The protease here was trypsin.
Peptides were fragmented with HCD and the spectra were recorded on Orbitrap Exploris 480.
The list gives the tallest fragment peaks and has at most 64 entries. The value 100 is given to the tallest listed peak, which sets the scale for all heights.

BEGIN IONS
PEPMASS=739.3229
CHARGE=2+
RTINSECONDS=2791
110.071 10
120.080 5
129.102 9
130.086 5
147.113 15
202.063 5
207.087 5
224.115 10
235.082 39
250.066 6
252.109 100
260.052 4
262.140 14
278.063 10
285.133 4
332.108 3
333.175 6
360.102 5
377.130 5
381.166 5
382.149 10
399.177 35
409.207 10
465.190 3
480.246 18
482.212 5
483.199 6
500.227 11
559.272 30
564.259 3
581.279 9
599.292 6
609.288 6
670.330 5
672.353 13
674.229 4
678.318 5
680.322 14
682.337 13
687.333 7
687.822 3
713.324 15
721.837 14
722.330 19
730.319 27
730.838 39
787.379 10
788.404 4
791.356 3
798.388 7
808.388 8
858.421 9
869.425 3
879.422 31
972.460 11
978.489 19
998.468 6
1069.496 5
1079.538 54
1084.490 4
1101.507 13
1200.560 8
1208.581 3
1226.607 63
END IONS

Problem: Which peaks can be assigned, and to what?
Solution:
m/z 559.272: y5
m/z 730.319: prec-H2O^2
m/z 147.113: y1
m/z 672.353: y6
m/z 1101.507: y10
m/z 972.460: y9
m/z 278.063: b2
m/z 787.379: y7
m/z 858.421: y8
m/z 129.102: y1-H2O
m/z 1200.560: y11
m/z 333.175: y3
m/z 250.066: a2
m/z 360.102: b3-NH3
m/z 377.130: b3
m/z 130.086: y1-NH3
m/z 260.052: b2-H2O
m/z 1084.490: y10-NH3
m/z 674.229: b6-NH3

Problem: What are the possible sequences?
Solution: QC[Methylthio]VENADLPEGEK (prob. 99%)
Probable co-eluting peptide: NHFTVAQAEAFDK (2+, m/z 739.36): b2 252.109, y2 262.140, b3 399.177, y3 409.207, y4 480.246, b4 500.227, b5 599.292, y5 609.288, b6 670.330, y6 680.322, b7 798.388, b8 869.425, y8 879.422, y9 978.489, b9 998.468, b10 1069.496, y10 1079.538, y11 1226.607